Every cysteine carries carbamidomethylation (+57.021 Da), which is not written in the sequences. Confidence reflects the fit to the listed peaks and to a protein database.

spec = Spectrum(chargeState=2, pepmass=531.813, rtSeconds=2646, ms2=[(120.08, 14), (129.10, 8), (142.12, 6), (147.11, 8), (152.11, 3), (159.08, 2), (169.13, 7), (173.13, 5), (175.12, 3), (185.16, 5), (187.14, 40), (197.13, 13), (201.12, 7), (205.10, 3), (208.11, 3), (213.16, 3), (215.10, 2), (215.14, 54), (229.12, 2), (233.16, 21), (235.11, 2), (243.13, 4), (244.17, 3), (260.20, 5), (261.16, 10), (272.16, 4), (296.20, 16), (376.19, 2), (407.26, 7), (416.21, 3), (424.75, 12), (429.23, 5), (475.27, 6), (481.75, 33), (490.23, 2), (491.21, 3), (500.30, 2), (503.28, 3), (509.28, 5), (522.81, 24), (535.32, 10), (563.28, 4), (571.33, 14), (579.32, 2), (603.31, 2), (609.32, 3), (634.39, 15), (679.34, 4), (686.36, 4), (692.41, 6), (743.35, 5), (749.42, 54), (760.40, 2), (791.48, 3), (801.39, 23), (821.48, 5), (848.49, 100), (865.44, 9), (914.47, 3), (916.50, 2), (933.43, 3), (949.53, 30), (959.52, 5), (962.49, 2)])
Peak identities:
- y1, 147.11
- y2, 260.20
- y3, 407.26
- y4, 535.32
- y5, 634.39
- y6, 749.42
- y7, 848.49
- y7²⁺, 424.75
- y8, 949.53
- y8²⁺, 475.27
- b2, 215.14
- b4, 429.23
- y1-H2O, 129.10
- b2-H2O, 197.13
- b3-H2O, 296.20
- a2, 187.14
- precursor-H2O²⁺, 522.81
- TV-CO internal, 173.13
- TV internal, 201.12
- VD internal, 215.10
- FL-CO internal, 233.16
- FL internal, 261.16
- DVQF internal, 490.23
- imm F, 120.08
Top candidate: LTVDVQFLK
Confidence: firm, 99%
Theoretical neutral mass: 1061.6121 Da | Share of listed intensity explained: 70% | Bonds covered: 8 of 8

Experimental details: The sample: run type: standard. The peptide ions were fragmented by HCD. The sample consists of synthetic peptides.